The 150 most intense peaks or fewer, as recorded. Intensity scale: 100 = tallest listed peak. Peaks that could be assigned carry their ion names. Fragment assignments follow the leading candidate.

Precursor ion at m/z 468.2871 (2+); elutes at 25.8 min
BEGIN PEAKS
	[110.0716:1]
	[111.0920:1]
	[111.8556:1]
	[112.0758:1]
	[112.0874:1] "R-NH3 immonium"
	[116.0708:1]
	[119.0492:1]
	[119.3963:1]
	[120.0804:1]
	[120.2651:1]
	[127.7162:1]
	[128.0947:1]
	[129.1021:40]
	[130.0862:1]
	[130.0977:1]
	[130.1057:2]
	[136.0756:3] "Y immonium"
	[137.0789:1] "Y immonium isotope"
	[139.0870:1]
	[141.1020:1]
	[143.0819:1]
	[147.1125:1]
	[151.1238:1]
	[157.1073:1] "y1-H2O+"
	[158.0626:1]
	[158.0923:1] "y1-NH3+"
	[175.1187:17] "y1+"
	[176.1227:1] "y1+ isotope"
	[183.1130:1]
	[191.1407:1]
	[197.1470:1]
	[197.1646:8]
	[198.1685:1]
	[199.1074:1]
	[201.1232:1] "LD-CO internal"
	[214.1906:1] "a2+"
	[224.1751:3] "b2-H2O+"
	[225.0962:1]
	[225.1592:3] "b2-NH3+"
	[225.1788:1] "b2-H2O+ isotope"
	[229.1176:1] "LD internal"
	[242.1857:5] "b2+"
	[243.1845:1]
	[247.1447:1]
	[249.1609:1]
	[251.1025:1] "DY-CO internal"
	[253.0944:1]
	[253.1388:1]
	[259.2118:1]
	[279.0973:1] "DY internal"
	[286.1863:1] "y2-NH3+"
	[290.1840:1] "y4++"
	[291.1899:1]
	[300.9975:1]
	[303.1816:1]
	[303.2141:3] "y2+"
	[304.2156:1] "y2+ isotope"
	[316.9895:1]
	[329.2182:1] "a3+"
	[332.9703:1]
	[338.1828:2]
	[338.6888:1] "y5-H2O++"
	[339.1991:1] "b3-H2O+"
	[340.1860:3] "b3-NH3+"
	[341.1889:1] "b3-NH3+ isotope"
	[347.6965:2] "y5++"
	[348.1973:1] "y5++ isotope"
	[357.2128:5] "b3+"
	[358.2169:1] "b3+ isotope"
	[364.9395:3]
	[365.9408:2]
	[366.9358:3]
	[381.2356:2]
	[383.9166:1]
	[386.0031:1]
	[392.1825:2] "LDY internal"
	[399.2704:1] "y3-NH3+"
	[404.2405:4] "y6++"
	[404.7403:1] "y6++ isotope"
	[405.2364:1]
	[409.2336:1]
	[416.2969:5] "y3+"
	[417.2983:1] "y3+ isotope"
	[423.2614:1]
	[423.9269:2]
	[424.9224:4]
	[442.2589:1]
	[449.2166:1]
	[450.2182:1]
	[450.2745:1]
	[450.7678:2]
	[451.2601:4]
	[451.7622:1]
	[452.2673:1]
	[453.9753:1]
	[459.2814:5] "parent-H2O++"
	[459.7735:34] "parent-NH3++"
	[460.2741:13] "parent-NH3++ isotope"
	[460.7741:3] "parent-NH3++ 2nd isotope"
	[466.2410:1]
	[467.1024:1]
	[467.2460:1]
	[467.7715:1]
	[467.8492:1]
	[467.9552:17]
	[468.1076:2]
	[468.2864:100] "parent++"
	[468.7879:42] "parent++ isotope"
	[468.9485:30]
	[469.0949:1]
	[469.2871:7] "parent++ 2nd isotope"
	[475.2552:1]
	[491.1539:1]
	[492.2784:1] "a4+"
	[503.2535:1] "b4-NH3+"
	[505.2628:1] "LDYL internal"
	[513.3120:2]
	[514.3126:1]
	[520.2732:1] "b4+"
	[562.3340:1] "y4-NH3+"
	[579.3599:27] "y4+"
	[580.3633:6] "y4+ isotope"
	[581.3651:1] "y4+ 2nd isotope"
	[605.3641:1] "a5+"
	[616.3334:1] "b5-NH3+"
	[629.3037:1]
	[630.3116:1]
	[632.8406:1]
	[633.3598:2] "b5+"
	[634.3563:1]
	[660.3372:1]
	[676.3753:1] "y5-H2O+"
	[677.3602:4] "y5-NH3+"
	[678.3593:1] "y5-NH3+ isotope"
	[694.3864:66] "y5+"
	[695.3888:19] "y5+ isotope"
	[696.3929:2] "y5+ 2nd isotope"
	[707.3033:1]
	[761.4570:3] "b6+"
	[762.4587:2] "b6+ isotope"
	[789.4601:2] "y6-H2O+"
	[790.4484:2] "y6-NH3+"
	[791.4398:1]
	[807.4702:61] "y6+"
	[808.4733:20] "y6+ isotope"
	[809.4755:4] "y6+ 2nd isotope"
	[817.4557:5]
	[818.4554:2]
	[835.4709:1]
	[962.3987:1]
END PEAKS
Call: KLDYLKR
How sure: very strong
Mods: none; Formula: C43H74N12O11; Calculated monoisotopic mass: 934.5600 Da; Explained intensity: 76%; Order not shown by the fragments: none

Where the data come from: Sample species: Homo sapiens. Protein digestion was performed with trypsin. Frag. method: HCD.